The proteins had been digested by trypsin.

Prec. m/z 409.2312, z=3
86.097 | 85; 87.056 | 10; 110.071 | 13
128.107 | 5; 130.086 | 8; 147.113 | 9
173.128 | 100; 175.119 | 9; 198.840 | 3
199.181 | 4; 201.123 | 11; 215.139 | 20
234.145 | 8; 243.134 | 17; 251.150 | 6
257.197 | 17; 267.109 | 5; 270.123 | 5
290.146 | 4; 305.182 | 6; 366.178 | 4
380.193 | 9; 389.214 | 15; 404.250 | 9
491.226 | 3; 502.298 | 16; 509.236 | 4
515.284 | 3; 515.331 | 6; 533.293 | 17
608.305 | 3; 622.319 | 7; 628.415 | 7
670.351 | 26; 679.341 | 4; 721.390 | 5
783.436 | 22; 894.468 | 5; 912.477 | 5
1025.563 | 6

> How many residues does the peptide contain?
Number of residues: 11.

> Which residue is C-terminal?
Residue: lysine (K).

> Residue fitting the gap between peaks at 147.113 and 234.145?
Observed 87.032, residue mass 87.032, matched to serine (S).

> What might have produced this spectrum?
SLLELHEVASK
Confidence: confident

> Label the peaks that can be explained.
immonium L/I (86.097); immonium H (110.071); y1-NH3 (130.086); y1 (147.113); a2 (173.128); b2 (201.123); int. LE-CO (215.139); y2 (234.145); int. LE (243.134); int. LH (251.150); int. HE (267.109); y3 (305.182); int. HEV (366.178); int. ELH (380.193); y4 (404.250); int. ELHE (509.236); y5-H2O (515.284); y5 (533.293); y6 (670.351); y7 (783.436); y8-H2O (894.468); y8 (912.477); y9 (1025.563)

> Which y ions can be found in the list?
y1, y2, y3, y4, y5, y6, y7, y8 and y9.

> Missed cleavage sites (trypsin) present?
The peptide contains none.